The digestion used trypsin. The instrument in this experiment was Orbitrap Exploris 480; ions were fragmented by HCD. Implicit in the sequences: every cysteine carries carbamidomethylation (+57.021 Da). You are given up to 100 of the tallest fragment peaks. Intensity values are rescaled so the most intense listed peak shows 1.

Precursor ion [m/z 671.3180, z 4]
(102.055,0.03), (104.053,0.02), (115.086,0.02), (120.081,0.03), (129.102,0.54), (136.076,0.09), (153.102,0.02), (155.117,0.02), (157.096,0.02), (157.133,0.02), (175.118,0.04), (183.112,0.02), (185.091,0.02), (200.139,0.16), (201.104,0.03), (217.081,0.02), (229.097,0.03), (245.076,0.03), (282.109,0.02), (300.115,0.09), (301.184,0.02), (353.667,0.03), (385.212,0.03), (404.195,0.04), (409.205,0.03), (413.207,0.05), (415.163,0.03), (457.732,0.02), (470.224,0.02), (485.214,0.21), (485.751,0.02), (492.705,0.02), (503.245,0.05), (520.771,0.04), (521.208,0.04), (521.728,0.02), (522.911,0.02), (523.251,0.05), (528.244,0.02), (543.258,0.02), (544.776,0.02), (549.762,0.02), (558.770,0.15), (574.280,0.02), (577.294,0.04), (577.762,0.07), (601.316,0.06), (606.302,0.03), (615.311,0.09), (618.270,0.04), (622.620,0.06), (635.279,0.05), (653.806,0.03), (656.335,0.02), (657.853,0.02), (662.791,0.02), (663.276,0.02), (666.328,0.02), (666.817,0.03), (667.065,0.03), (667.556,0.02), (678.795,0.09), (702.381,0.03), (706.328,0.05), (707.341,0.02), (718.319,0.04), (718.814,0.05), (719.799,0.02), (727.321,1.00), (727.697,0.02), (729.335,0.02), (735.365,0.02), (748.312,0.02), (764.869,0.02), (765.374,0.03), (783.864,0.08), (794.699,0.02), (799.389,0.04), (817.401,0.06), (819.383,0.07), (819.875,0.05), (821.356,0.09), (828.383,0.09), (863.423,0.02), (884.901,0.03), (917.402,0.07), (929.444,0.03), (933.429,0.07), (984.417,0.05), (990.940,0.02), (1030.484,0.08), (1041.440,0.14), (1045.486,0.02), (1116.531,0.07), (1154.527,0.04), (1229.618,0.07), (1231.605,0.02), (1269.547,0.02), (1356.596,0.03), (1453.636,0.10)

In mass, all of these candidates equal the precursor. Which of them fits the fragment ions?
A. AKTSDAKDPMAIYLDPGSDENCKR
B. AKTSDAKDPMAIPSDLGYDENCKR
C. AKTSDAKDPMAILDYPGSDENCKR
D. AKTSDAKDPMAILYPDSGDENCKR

Candidate B. The counts of b and y ions that match are 31 for A, 39 for B, 31 for C and 31 for D.

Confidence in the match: confident
Peak identities:
  102.055 immonium E
  104.053 immonium M
  136.076 immonium Y
  157.096 int(PS-CO)
  175.118 y1
  183.112 b2-NH3
  185.091 int(PS)
  200.139 b2
  217.081 int(DE-CO)
  245.076 int(DE)
  301.184 b3
  353.667 y5^2
  409.205 b8^2
  415.163 int(DPMA)
  457.732 b9^2
  470.224 int(PSDLG)
  485.214 y12^3
  503.245 b5
  522.911 y13^3
  523.251 b10^2
  549.762 b11-H2O^2
  558.770 b11^2
  574.280 b6
  577.762 y9^2
  606.302 b12-H2O^2
  615.311 b12^2
  622.620 y16^3
  635.279 y10^2
  666.817 prec-H2O^4
  667.065 prec-NH3^4
  678.795 y11^2
  702.381 b7
  706.328 y5
  718.319 y12-H2O^2
  718.814 y12-NH3^2
  727.321 y12^2
  764.869 b15^2
  765.374 b15^2 isotope
  783.864 y13^2
  794.699 y21^3
  799.389 b8-H2O
  817.401 b8
  819.383 y14^2
  821.356 y6
  828.383 y22^3
  884.901 y15^2
  933.429 y16^2
  984.417 y7
  990.940 y17^2
  1041.440 y8
  1045.486 b10
  1116.531 b11
  1154.527 y9
  1229.618 b12
  1269.547 y10
  1356.596 y11
  1453.636 y12